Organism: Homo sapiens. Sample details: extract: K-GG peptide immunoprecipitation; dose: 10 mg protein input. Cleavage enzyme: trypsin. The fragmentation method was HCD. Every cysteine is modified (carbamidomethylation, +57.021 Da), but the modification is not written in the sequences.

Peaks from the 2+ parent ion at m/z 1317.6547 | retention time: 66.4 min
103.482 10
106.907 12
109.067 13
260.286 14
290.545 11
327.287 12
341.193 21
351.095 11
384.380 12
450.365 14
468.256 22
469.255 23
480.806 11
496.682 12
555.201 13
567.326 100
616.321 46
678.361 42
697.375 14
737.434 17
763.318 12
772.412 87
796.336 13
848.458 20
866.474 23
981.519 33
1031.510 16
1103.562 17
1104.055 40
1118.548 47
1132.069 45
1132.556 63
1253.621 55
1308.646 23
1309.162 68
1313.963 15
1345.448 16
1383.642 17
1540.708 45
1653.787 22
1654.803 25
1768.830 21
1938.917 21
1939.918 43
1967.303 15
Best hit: [Carbamyl]-SARGPAIGIDLGTTYSCVGVFQHGK (prob. 90%)
Molecular formula: C114H180N34O36S; Monoisotopic mass: 2633.3020 Da; Precursor error: -2.7 ppm; Taxon: Homo sapiens; Observed mass: 2633.295 Da; Residues whose order the peaks leave open: S1-I7, G8-I9, G12-Y15, C17-V18, G19-V20, H23-K25
Peak labels: 772.412 is y7; 1309.162 is p-NH3^2; 1118.548 is y10; 616.321 is y5; 1540.708 is y14; 1939.918 is y18 iso1; 678.361 is b7-H2O; 981.519 is b10; 1654.803 is y15 iso1; 1308.646 is p-H2O^2; 866.474 is b9; 469.255 is y4; 1653.787 is y15; 1938.917 is y18; 1768.830 is y16; 341.193 is y3; 848.458 is b9-H2O; 1031.510 is y9